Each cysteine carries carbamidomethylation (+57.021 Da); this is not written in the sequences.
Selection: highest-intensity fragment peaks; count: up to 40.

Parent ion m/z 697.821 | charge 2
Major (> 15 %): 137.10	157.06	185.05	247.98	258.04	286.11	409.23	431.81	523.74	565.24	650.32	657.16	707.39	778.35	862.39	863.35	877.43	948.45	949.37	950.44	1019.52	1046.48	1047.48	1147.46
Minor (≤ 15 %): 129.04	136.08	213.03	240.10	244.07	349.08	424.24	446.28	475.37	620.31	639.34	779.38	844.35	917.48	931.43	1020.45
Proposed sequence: SCTPSPDQISHR(+10.01) (99%)
PTMs: a heavy SILAC label on R12
Calculated monoisotopic mass: 1393.6284 Da
Intensity explained: 58%
Source protein: Zinc finger CCCH-type antiviral protein 1 (ZC3HAV1, Q7Z2W4)
Organism: Homo sapiens
Fragment ions:
m/z 185.05: y1
m/z 247.98: b2
m/z 349.08: b3
m/z 409.23: y3
m/z 431.81: y7^2
m/z 446.28: b4
m/z 475.37: y8^2
m/z 523.74: y9^2
m/z 565.24: y10-H2O^2
m/z 650.32: y5
m/z 844.35: y7-H2O
m/z 862.39: y7
m/z 863.35: y7+i
m/z 931.43: y8-H2O
m/z 949.37: y8
m/z 950.44: y8+i
m/z 1046.48: y9
m/z 1047.48: y9+i
m/z 1147.46: y10

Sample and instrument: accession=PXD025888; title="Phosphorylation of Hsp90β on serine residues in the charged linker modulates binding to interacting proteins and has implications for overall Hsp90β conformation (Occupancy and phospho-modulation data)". The material is from Homo sapiens. Instrument used: Orbitrap Fusion. Fragment masses are of low resolution, good to about 0.5 m/z.